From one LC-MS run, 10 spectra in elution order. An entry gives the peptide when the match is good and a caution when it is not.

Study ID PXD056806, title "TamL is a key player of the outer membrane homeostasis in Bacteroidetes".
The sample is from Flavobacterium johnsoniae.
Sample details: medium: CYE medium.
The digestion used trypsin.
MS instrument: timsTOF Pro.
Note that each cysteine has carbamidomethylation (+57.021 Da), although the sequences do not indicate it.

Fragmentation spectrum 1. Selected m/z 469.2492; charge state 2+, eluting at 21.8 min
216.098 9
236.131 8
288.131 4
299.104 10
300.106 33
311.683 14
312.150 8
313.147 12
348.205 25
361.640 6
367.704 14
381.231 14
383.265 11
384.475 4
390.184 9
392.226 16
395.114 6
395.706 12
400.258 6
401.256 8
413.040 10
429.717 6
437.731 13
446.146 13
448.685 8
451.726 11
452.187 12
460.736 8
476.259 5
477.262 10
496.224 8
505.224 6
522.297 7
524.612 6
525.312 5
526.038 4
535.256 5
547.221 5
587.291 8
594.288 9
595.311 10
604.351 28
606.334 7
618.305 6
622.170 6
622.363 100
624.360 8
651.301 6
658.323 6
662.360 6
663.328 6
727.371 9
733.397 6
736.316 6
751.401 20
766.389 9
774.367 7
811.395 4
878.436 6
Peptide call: WEPHLQK (very strong)
Calculated mass: 936.4818 Da
Matched intensity: 27%
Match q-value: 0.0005
Identified fragments: 525.312 y4+; 622.363 y5+; 311.683 y5++; 751.401 y6+; 663.328 b5+; 733.397 y6-H2O+; 774.367 b6-NH3+; 288.131 a2+; 460.736 precursor-NH3++; 476.259 int(PHLQ)

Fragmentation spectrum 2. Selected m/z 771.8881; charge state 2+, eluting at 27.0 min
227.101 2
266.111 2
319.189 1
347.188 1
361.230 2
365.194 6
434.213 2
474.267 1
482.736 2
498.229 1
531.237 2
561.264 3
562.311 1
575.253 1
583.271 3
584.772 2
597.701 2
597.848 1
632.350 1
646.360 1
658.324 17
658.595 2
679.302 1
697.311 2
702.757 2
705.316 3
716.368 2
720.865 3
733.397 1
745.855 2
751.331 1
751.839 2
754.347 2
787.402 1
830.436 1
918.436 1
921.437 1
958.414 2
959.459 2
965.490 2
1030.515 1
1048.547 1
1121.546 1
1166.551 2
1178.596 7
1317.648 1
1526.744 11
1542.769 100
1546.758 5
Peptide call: NIHMSNITASNVNK (strong)
Calculated mass: 1541.7620 Da
Matched intensity: 66%
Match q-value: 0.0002
Taxon: Flavobacterium johnsoniae
Identified fragments: 474.267 y4+; 733.397 y7+; 1178.596 y11+; 658.324 y12++; 365.194 b3+; 583.271 b5+; 697.311 b6+; 716.368 y7-NH3+; 1030.515 y10-NH3+; 347.188 b3-H2O+; 679.302 b6-H2O+; 482.736 b9-H2O++; 1542.769 precursor+

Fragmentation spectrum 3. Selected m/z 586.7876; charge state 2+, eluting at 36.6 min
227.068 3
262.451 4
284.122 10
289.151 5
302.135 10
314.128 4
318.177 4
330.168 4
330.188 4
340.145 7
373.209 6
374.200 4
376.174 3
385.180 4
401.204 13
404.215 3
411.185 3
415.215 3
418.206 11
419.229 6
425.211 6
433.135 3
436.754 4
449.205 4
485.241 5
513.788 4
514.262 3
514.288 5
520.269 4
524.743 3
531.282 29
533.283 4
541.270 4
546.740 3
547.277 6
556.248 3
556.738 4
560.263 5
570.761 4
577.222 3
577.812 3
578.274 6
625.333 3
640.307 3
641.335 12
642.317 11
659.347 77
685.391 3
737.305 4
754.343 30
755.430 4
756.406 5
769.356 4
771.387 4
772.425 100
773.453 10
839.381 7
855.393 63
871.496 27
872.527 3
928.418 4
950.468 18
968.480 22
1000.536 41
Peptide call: GFLTNTNSYR (very strong)
Calculated mass: 1171.5622 Da
Matched intensity: 23%
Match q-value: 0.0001
Identified fragments: 425.211 y3+; 640.307 y5+; 754.343 y6+; 855.393 y7+; 968.480 y8+; 318.177 b3+; 419.229 b4+; 950.468 y8-H2O+; 578.274 precursor-NH3++
Further peaks fit a co-eluting peptide: ATEVIQLENR, charge 2, m/z 586.82; its peaks: 302.135 b3+; 401.204 b4+; 418.206 y3+; 514.288 b5+; 659.347 y5+; 755.430 b7+; 772.425 y6+; 871.496 y7+; 1000.536 y8+

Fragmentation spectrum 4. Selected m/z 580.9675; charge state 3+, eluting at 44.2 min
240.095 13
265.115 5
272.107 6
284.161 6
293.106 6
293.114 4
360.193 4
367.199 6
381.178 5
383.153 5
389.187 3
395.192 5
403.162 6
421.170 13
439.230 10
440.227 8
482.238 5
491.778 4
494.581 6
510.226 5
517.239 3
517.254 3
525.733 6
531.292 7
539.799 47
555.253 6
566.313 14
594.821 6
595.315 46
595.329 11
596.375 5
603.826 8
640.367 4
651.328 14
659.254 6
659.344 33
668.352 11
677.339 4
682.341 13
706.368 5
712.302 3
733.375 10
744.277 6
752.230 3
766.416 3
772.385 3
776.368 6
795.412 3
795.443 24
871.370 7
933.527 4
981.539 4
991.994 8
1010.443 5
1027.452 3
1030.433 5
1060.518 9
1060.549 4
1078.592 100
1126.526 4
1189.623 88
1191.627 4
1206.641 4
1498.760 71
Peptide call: EIYEQPSVIKDTYR (very strong)
Calculated mass: 1739.8730 Da
Matched intensity: 65%
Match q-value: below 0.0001
Taxon: Flavobacterium johnsoniae
Identified fragments: 439.230 y3+; 795.443 y6+; 981.539 y8+; 1078.592 y9+; 539.799 y9++; 1206.641 y10+; 603.826 y10++; 668.352 y11++; 1498.760 y12+; 531.292 y9-NH3++; 1189.623 y10-NH3+; 594.821 y10-H2O++; 595.315 y10-NH3++; 659.344 y11-H2O++; 517.239 b4-H2O+; 284.161 int(PSV); 293.114 int(YE); 403.162 int(YEQ-H2O); 421.170 int(YEQ); 640.367 int(PSVIKD)

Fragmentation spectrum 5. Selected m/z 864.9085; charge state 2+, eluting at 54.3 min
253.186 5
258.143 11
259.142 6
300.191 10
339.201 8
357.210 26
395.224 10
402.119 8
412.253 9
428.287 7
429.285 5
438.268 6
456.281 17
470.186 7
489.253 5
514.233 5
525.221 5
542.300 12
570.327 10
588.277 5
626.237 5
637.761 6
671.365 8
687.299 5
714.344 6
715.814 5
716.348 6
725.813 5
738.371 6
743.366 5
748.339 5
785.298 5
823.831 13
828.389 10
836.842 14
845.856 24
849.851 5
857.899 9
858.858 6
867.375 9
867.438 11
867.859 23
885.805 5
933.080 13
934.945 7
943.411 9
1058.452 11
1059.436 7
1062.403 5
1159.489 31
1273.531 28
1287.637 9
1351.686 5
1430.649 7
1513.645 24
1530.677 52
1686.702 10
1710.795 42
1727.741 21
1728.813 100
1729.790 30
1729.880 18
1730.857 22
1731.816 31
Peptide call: VVTGVNTDDNGDFTFK (very strong)
Calculated mass: 1727.8002 Da
Matched intensity: 46%
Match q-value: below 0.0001
Taxon: Flavobacterium johnsoniae
Identified fragments: 395.224 y3+; 542.300 y4+; 714.344 y6+; 828.389 y7+; 943.411 y8+; 1058.452 y9+; 1159.489 y10+; 1273.531 y11+; 1530.677 y14+; 300.191 b3+; 357.210 b4+; 456.281 b5+; 570.327 b6+; 671.365 b7+; 1513.645 y14-NH3+; 339.201 b4-H2O+; 438.268 b5-H2O+; 428.287 a5+; 1728.813 precursor+; 258.143 int(VTG)

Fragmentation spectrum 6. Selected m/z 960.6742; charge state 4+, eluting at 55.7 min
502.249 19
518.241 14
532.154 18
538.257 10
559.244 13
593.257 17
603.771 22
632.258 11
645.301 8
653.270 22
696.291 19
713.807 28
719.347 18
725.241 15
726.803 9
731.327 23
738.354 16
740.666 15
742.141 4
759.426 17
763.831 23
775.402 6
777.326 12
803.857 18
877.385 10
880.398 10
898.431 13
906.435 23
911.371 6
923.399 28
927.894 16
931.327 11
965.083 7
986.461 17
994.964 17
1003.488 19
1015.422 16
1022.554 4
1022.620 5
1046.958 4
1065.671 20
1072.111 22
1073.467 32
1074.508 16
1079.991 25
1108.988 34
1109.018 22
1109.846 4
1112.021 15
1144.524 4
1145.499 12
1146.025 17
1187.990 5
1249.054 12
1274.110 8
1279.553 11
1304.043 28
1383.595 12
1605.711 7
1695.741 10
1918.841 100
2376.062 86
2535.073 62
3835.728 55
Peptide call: VVGKDEFNNACACSAACSSGAM[Oxidation]VFGDVNDKESEVAK (strong)
Calculated mass: 3838.6543 Da
Matched intensity: 26%
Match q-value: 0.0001
Taxon: Flavobacterium johnsoniae
Identified fragments: 719.347 y13++; 906.435 y17++; 1073.467 y20++; 1108.988 y21++; 1144.524 y22++; 2535.073 y24+; 1383.595 y26++; 775.402 b7+; 1003.488 b9+; 502.249 b9++; 1074.508 b10+; 927.894 b17++; 1304.043 b25++; 645.301 y6-NH3+; 986.461 b9-NH3+

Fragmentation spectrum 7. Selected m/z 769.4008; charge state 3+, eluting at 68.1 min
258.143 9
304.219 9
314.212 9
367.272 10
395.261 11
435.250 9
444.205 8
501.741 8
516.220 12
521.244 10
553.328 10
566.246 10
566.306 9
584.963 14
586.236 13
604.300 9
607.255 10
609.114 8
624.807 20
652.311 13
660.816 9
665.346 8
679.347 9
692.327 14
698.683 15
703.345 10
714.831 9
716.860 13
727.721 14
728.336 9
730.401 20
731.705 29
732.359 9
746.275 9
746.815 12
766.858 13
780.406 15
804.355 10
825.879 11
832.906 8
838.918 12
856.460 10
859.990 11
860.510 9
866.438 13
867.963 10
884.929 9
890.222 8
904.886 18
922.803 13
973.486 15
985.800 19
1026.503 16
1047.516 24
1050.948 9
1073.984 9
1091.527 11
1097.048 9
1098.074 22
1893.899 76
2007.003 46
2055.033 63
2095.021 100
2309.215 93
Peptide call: IVSLYGNMVDIKDENGNVIGR (strong)
Calculated mass: 2305.1736 Da
Matched intensity: 23%
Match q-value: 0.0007
Taxon: Flavobacterium johnsoniae
Identified fragments: 973.486 y9+; 665.346 y12++; 780.406 y14++; 1893.899 y17+; 2007.003 y18+; 1047.516 y19++; 698.683 y19+++; 1097.048 y20++; 731.705 y20+++; 395.261 b4-H2O+

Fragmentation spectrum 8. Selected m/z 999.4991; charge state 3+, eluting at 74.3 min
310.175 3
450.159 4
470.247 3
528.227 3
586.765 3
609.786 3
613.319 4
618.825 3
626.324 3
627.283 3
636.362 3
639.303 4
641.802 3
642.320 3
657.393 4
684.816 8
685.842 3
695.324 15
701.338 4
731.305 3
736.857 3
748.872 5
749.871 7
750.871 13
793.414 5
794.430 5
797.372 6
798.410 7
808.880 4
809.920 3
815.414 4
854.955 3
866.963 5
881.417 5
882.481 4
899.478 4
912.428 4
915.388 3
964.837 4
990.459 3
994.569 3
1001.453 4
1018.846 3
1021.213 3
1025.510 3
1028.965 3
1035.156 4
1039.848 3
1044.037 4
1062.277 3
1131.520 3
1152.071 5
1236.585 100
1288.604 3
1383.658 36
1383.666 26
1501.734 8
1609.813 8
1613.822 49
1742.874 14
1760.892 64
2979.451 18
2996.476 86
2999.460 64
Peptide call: SKMPDSEVAGQASVLIFPDLNTGNNTYK (strong)
Calculated mass: 2995.4597 Da
Matched intensity: 59%
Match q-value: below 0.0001
Taxon: Flavobacterium johnsoniae
Identified fragments: 310.175 y2+; 639.303 y5+; 797.372 y7+; 1236.585 y11+; 1383.658 y12+; 748.872 y13++; 1609.813 y14+; 854.955 y15++; 1288.604 b13+; 750.871 b15++; 1613.822 b16+; 1760.892 b17+; 609.786 y11-H2O++; 798.410 b16-H2O++; 1742.874 b17-H2O+; 2996.476 precursor+; 528.227 int(PDSEV)

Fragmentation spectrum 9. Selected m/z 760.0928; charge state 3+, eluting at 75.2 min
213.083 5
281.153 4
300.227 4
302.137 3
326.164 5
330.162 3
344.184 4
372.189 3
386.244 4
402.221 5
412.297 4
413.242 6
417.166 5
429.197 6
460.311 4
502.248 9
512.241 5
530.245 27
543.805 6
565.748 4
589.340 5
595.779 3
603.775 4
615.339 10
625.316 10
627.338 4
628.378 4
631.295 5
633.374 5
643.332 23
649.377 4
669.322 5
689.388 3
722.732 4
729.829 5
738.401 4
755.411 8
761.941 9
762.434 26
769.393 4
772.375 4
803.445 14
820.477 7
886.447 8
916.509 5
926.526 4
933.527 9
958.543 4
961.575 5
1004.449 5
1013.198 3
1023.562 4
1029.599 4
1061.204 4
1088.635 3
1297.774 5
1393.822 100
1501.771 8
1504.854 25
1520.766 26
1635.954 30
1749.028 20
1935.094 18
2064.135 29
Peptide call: ITEADLIEPPIGIITENGVRK (weak) or ITEADLIEPPIGLITENGVRK (weak)
Mass alone cannot separate the I and L versions.
Identified fragments, assuming the first: 803.445 y7+; 402.221 y7++; 916.509 y8+; 1029.599 y9+; 1393.822 y13+; 761.941 y14++; 1635.954 y15+; 1749.028 y16+; 1935.094 y18+; 2064.135 y19+; 344.184 b3+; 530.245 b5+; 643.332 b6+; 1504.854 y14-H2O+; 1023.562 y19-H2O++; 512.241 b5-H2O+; 625.316 b6-H2O+; 738.401 b7-H2O+; 502.248 a5+; 615.339 a6+; 302.137 int(TEA); 413.242 int(ADLI); 429.197 int(EADL)

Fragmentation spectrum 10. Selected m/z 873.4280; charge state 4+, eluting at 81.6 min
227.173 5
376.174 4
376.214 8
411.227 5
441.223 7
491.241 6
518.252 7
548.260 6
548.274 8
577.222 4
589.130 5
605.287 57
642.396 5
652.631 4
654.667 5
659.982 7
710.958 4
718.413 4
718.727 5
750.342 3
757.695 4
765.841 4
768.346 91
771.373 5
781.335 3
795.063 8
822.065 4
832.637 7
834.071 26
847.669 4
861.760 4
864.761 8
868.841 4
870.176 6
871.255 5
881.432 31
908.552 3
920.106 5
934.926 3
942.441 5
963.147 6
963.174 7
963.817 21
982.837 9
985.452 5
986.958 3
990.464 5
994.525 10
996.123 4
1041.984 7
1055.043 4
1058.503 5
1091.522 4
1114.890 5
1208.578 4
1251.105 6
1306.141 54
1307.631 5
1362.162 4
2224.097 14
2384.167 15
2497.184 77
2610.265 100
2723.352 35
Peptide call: DLLSVLTAASHKLDHSEGSFDSADLIYGGDTQK (strong)
Calculated mass: 3489.6900 Da
Matched intensity: 59%
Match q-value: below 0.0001
Taxon: Flavobacterium johnsoniae
Identified fragments: 376.214 y3+; 491.241 y4+; 548.274 y5+; 605.287 y6+; 768.346 y7+; 881.432 y8+; 441.223 y8++; 994.525 y9+; 654.667 b19+++; 1055.043 b20++; 2224.097 b21+; 2497.184 b24+; 2610.265 b25+; 2723.352 b26+; 1362.162 b26++; 750.342 y7-H2O+; 1091.522 y10-H2O+; 411.227 b4-H2O+